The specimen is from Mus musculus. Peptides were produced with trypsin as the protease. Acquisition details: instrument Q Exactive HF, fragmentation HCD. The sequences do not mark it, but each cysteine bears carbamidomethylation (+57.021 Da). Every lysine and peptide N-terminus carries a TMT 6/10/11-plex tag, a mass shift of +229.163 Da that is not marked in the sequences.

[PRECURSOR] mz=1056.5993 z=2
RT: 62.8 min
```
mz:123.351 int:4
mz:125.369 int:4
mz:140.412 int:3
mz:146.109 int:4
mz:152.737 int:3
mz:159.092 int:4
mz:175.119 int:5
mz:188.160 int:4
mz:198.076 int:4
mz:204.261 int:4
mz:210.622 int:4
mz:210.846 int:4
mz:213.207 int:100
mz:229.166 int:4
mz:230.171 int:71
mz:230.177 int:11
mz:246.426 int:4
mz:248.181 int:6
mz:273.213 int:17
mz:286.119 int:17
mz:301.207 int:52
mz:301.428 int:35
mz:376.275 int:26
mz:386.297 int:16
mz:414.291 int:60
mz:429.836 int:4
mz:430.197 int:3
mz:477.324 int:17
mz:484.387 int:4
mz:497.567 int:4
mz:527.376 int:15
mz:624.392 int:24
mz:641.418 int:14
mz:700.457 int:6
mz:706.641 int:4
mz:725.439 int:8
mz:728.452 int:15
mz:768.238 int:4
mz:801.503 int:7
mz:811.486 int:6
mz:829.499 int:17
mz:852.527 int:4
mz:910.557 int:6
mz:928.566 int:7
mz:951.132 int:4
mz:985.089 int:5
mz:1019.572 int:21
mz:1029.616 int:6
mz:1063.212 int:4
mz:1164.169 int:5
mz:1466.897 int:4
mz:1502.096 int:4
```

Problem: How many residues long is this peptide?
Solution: A total of 15 residues.

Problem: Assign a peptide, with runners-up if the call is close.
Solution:
1) AIINSTVTPNM[+15.9949]TFTK	99%

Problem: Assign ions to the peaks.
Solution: {"cleaved tag": 230.171, "b2": 414.291, "b1": 301.207, "y1": 376.275, "y3": 624.392, "y7-CH4SO": 1019.572, "y2": 477.324, "b6": 829.499, "a1": 273.213, "a2": 386.297, "b3": 527.376, "b5": 728.452, "b4": 641.418, "y4": 725.439, "a6": 801.503, "b7": 928.566, "a5": 700.457, "b7-H2O": 910.557, "b8": 1029.616, "b6-H2O": 811.486}

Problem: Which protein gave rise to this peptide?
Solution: Homer protein homolog 3 (Homer3, Q99JP6), residues 58 to 72.

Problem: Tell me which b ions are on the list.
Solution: b1, b2, b3, b4, b5, b6, b7 and b8.

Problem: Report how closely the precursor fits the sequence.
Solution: With a calculated m/z of 1056.5924, the error comes to +6.5 ppm.